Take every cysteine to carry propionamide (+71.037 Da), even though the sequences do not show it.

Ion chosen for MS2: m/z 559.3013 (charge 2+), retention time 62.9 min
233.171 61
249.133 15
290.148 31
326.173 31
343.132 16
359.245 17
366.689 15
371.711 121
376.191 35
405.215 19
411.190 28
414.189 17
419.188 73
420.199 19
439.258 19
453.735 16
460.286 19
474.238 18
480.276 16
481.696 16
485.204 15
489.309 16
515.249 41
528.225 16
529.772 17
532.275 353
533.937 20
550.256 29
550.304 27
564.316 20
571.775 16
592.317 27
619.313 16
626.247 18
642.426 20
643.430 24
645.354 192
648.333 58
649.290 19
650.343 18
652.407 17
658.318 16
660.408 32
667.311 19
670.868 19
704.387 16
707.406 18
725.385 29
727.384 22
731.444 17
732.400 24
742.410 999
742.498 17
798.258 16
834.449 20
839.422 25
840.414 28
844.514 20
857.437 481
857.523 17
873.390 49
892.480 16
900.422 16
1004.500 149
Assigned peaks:
290.15	y2 +DR
419.19	y3 +E
532.28	y4 +I
645.35	y5 +I
742.41	y6 +P
371.71	y6(2+)
857.44	y7 +D
1004.50	y8 +F
376.19	b3 +LFD
515.25	y4-NH3
725.39	y6-NH3
839.42	y7-H2O
840.41	y7-NH3
326.17	internal DPI
439.26	internal DPII
Leading candidate: LFDPIIEDR
ID confidence: secure, 99%
PTMs: none
Chemical formula: C51H80N12O16
Calculated mass: 1116.5815 Da
Error: +5.8 ppm
Specificity: one end was not made by the enzyme
Order not shown by the fragments: D8-R9

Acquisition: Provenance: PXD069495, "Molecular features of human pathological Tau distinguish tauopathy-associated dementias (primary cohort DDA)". Species: Homo sapiens. Sample conditions: material: cerebral cortex; clinical group: chronic traumatic encephalopathy; extract: sarkosyl-insoluble fraction. Protein digestion was performed with trypsin. Instrument used: timsTOF Pro.